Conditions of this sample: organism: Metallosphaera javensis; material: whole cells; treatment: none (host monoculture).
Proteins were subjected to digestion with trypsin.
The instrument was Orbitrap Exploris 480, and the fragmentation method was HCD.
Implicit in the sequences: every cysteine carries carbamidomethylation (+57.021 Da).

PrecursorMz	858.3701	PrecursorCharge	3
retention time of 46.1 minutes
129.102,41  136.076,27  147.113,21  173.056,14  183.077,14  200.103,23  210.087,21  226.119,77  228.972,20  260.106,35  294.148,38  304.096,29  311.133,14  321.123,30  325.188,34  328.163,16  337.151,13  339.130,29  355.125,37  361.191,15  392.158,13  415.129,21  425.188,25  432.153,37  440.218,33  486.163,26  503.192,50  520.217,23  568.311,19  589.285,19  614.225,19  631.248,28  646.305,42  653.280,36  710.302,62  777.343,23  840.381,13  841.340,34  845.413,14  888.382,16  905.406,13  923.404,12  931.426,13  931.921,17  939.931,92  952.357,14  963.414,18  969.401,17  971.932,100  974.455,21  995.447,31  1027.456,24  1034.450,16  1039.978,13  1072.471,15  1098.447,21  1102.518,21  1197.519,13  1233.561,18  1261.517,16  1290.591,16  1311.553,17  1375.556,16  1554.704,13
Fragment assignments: 129.102 is y1-H2O | 136.076 is imm(Y) | 147.113 is y1 | 173.056 is b2 | 200.103 is internal-QA | 226.119 is internal-QP | 260.106 is internal-MQ | 294.148 is y2 | 304.096 is b3 | 325.188 is internal-PQV | 328.163 is internal-QAQ | 361.191 is y3-CH4SO | 415.129 is b4-NH3 | 425.188 is y3 | 432.153 is b4 | 486.163 is b5-NH3 | 503.192 is b5 | 568.311 is internal-PQVDK | 589.285 is y5-CH4SO | 614.225 is b6-NH3 | 631.248 is b6 | 646.305 is y6-CH4SO | 653.280 is y5 | 710.302 is y6 | 777.343 is y7-CH4SO | 841.340 is y7 | 905.406 is y8-CH4SO | 923.404 is y15²⁺ | 939.931 is y16-CH4SO²⁺ | 963.414 is y16-NH3²⁺ | 969.401 is y8 | 971.932 is y16²⁺ | 1027.456 is y17-NH3²⁺ | 1034.450 is y9-CH4SO | 1098.447 is y9 | 1261.517 is y10 | 1311.553 is y11-CH4SO | 1375.556 is y11
Top hit: N[Deamidated]GMQAQPQVDKNYEQMGPMMM[Oxidation]K - strong
Calculated monoisotopic mass: 2572.0889 Da; Precursor error: -0.2 ppm; Intensity explained: 70%; Backbone bonds with an ion: 16 of 21; Measured neutral mass: 2572.088 Da; Order not fixed by the main ion series: N1-G2, Q8-K11, P18-M19